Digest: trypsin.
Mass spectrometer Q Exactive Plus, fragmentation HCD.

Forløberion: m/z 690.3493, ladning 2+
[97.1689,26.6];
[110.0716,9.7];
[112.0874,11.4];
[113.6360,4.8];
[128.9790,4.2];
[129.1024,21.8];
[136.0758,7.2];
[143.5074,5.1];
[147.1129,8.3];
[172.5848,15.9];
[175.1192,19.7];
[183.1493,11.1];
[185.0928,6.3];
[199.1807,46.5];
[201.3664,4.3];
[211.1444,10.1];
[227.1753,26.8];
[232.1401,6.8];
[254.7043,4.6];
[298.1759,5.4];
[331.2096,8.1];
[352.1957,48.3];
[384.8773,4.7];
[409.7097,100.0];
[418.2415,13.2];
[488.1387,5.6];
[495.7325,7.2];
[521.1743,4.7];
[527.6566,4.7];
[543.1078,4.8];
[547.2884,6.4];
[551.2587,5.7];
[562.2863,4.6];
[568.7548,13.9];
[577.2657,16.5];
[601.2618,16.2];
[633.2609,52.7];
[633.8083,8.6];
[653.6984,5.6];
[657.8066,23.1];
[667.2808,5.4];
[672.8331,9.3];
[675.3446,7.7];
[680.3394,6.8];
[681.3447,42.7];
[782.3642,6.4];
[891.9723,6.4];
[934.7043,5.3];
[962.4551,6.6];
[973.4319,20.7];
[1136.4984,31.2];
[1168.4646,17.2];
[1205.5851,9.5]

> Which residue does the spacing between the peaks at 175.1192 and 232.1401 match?
Observed difference: 57.0209. Matching residue: glycine (G). Residue mass: 57.0215.

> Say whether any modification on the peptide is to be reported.
None to report.

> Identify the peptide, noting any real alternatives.
- IIYGDDRESVGR	99%

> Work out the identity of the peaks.
112.0874 = R-NH3 immonium | 136.0758 = Y immonium | 175.1192 = y1 | 199.1807 = a2 | 227.1753 = b2 | 232.1401 = y2 | 331.2096 = y3 | 352.1957 = y6++ | 409.7097 = y7++ | 418.2415 = y4 | 495.7325 = y9++ | 547.2884 = y5 | 562.2863 = b5 | 568.7548 = y10-NH3++ | 577.2657 = y10++ | 633.8083 = y11++ | 681.3447 = prec-H2O++ | 962.4551 = b8 | 973.4319 = y9-NH3 | 1136.4984 = y10-NH3 | 1205.5851 = b11

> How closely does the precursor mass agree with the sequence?
The calculated value is m/z 690.3493, and the resulting error is 0.0 ppm.

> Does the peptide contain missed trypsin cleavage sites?
The missed-cleavage count is 1, with no cut after R7.